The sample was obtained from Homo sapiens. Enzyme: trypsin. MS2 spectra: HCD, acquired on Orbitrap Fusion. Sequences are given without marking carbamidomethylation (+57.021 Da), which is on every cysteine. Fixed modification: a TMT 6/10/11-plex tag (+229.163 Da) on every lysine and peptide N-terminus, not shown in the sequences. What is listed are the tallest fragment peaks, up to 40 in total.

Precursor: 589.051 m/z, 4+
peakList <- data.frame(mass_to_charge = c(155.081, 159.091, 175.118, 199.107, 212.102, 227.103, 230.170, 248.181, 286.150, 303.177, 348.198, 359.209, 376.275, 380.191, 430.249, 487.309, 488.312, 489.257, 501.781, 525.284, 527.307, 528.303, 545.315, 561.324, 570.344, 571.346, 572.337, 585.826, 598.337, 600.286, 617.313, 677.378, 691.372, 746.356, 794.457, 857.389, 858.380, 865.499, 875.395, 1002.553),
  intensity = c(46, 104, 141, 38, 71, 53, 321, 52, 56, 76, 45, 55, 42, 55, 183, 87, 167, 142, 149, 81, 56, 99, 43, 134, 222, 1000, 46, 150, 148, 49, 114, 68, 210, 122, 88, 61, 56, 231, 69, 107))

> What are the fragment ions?
175.12  y1+
303.18  y2+
489.26  y3+
617.31  y4+
746.36  y5+
875.40  y6+
359.21  b1+
430.25  b2+
527.31  b3+
598.34  b4+
794.46  b6+
865.50  b7+
1002.55  b8+
501.78  b8++
585.83  b10++
691.37  b13++
286.15  y2-NH3+
600.29  y4-NH3+
857.39  y6-H2O+
858.38  y6-NH3+
677.38  b5-H2O+
570.34  a4+
155.08  internal PG
199.11  internal PE-CO
212.10  internal PGG
227.10  internal PE
380.19  internal PAPGG
159.09  imm. W
230.17  cleaved tag

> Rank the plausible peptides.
{"EAPAPVAHPAPGGPEEQWQR": "very strong, 99%"}

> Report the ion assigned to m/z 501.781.
The m/z 501.781 peak is b8++, meaning the first 8 residues (EAPAPVAH), charge 2+.

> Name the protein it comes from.
Zinc finger protein 512B (ZNF512B, Q96KM6), residues 483 to 502.

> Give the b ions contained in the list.
b1, b2, b3, b4, b6, b7, b8, b10 and b13.

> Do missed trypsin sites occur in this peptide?
No, none.